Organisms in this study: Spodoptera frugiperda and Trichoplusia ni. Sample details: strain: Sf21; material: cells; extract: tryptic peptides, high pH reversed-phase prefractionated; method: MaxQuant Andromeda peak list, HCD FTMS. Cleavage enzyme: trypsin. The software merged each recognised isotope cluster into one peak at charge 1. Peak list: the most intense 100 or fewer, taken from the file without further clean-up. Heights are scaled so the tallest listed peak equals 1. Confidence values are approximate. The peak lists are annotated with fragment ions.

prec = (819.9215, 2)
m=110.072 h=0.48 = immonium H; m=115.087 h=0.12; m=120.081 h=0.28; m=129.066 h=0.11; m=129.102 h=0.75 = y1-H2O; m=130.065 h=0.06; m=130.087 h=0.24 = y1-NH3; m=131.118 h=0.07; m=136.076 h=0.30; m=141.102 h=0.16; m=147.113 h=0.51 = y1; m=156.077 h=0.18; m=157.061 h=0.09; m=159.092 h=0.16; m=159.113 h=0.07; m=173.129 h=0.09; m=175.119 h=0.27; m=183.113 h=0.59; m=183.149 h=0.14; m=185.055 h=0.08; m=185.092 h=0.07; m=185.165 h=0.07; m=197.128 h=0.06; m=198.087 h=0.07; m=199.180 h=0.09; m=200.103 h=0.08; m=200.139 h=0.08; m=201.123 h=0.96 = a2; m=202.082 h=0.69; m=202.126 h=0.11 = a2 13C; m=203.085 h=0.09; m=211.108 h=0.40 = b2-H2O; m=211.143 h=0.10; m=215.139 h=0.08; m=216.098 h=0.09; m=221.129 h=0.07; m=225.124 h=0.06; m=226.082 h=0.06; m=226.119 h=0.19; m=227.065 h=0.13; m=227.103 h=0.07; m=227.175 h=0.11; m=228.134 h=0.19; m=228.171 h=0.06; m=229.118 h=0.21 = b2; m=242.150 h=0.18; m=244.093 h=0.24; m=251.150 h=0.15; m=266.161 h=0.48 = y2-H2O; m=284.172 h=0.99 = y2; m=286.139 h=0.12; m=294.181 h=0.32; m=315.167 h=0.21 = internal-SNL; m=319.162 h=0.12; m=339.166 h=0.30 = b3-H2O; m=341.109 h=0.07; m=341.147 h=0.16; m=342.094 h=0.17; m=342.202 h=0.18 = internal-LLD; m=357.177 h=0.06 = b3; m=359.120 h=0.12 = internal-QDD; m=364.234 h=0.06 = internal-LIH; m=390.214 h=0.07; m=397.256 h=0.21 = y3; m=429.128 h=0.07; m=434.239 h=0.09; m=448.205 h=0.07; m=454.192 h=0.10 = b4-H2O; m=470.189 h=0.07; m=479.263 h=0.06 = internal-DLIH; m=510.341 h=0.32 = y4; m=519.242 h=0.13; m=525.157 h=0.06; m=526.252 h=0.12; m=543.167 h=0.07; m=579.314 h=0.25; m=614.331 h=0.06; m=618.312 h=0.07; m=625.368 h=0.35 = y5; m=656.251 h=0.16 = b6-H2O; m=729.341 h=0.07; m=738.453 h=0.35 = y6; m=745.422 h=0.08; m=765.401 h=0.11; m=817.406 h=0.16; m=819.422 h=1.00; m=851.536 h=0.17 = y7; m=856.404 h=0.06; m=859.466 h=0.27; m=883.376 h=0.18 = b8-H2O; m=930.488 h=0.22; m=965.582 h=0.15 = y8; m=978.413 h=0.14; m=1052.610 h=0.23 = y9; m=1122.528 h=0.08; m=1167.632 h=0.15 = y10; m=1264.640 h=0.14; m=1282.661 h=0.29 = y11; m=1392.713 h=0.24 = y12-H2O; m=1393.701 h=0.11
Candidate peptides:
#1 EVQDDSNLLDLIHK [very strong, 99%]
Modified residues: none; Calculated mass: 1637.8261 Da; Precursor neutral mass: 1637.828 Da; Order taken from the database: E1-V2